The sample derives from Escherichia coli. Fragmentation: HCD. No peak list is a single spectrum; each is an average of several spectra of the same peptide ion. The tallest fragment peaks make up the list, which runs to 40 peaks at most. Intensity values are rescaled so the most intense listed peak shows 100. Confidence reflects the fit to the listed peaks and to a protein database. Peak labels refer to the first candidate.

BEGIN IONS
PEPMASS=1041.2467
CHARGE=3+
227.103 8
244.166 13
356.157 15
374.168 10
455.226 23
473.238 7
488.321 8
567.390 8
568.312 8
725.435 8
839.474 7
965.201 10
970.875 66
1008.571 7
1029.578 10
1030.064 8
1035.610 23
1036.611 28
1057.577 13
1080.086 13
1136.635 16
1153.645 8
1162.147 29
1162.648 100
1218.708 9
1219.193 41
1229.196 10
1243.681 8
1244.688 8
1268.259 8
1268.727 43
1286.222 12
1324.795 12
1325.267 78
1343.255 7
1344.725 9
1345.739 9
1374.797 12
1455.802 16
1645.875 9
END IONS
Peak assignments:
1244.688 → y10
1345.739 → y11 +T
1645.875 → y14 +GKD
1057.577 → y19^2+
1162.648 → y21^2+ +PI
1219.193 → y22^2+ +L
1268.727 → y23^2+ +V
1325.267 → y24^2+ +I
1374.797 → y25^2+ +V
374.168 → b4
473.238 → b5 +V
1153.645 → y21-18^2+
356.157 → b4-18
455.226 → b5-18
568.312 → b6-18
1218.708 → b13-17
First choice: GTNTVIVLPIGIGQLGKDTPIN(+0.98)WTTKVER [high]
Mods: deamidation on N22; Monoisotopic mass: 3120.7183 Da; Backbone bonds with an ion: 9 of 28; From protein: Probable L,D-transpeptidase YbiS (ybiS, P0AAX8); Position in protein: 116-144; Organism: Escherichia coli; Residues the ladder does not order: G1-T4, P9-I10, G11-L15, G16-D18, P20-R29